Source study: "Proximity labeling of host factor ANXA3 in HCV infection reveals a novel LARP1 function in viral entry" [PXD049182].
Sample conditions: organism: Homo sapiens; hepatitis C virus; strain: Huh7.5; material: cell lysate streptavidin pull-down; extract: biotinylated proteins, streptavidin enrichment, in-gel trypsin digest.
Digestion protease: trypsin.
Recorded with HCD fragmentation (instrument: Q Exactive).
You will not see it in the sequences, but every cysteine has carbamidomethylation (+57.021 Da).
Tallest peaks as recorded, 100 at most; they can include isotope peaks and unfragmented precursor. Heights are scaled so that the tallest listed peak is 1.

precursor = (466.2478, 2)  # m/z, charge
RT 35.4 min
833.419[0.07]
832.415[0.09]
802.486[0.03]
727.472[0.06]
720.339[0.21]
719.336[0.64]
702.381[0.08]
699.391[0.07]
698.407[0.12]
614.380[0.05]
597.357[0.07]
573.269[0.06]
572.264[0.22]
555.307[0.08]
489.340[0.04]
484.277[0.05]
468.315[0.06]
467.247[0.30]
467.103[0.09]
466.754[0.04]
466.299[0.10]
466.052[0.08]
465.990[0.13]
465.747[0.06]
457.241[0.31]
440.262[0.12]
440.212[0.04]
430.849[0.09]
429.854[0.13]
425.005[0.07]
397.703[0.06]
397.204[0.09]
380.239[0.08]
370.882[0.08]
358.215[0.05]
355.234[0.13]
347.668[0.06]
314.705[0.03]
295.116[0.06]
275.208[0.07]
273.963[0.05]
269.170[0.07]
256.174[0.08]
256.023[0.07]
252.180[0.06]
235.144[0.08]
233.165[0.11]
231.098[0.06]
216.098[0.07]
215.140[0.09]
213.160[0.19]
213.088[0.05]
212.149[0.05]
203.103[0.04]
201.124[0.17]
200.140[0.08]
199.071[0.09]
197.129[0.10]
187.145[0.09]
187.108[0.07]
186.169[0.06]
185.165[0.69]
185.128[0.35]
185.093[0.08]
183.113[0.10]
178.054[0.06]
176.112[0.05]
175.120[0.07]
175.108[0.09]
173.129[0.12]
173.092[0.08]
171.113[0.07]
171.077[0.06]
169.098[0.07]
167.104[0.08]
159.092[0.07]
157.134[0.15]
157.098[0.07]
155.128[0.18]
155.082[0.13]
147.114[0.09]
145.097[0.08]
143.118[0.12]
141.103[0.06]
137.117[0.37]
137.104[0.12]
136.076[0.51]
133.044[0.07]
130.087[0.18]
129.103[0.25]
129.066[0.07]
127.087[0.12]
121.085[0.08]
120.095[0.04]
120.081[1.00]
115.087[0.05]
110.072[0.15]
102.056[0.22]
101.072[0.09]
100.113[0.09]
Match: VLFDNTGR(+10), probability 99%
Formula: C34[13C]6H64N8[15N]4O13 | Calculated mass: 930.4798 Da | Precursor error: +1.3 ppm | Explained intensity: 32% | Cleavages seen: 5 of 7 | Source protein: AP-1 complex subunit mu-1 (AP1M1, Q9BXS5) | Protein positions: 218-225
Fragment ions: 185.128 = y1 +R(+10), 457.241 = y4 +NTG, 572.264 = y5 +D, 719.336 = y6 +F, 832.415 = y7 +L, 213.160 = b2 +VL, 440.212 = y4-17, 185.165 = a2, 120.081 = imm. F, 121.085 = imm. F isotope, 186.169 = a2 isotope, 573.269 = y5 isotope, 720.339 = y6 isotope, 833.419 = y7 isotope